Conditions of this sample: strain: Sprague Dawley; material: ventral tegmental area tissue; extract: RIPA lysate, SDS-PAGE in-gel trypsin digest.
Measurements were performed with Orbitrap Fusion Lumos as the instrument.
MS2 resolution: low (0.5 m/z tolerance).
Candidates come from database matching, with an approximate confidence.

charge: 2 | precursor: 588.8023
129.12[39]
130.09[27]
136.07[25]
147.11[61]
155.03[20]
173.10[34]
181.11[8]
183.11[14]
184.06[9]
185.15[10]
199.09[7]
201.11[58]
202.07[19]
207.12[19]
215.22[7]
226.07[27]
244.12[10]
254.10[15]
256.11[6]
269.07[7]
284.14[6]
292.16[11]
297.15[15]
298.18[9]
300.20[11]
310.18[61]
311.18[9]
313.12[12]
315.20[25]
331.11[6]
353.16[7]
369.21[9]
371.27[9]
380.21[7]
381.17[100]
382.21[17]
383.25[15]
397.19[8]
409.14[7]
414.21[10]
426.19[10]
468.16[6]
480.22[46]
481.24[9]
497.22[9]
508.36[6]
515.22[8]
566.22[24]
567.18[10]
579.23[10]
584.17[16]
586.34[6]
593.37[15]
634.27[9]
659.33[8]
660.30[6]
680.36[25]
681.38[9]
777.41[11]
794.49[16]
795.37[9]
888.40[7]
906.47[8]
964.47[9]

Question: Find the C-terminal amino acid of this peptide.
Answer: K, lysine.

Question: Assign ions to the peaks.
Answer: {"147.11": "y1 +K", "310.18": "y2 +Y", "381.17": "y3 +A", "480.22": "y4 +V", "593.37": "y5 +L", "297.15": "y5²⁺", "680.36": "y6 +S", "794.49": "y7 +N", "183.11": "b2 +[Dehydrated]-EA", "254.10": "b3 +A", "497.22": "b5 +EN", "584.17": "b6 +S", "129.12": "y1-H2O", "292.16": "y2-H2O", "777.41": "y7-NH3", "906.47": "y8-NH3", "566.22": "b6-H2O", "155.03": "a2", "226.07": "a3", "136.07": "imm Y", "382.21": "y3+i", "481.24": "y4+i", "681.38": "y6+i", "795.37": "y7+i"}

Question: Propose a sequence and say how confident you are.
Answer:
1. [Dehydrated]-EAAENSLVAYK 99%

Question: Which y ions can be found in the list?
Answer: y1, y2, y3, y4, y5, y6 and y7.

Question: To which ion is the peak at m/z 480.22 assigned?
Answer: For m/z 480.22, the assignment is y4: the last 4 residues (VAYK), charge 1+.

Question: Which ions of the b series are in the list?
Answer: b2, b3, b5 and b6.

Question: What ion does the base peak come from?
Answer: The ion y3 accounts for m/z 381.17: the last 3 residues (AYK), charge 1+.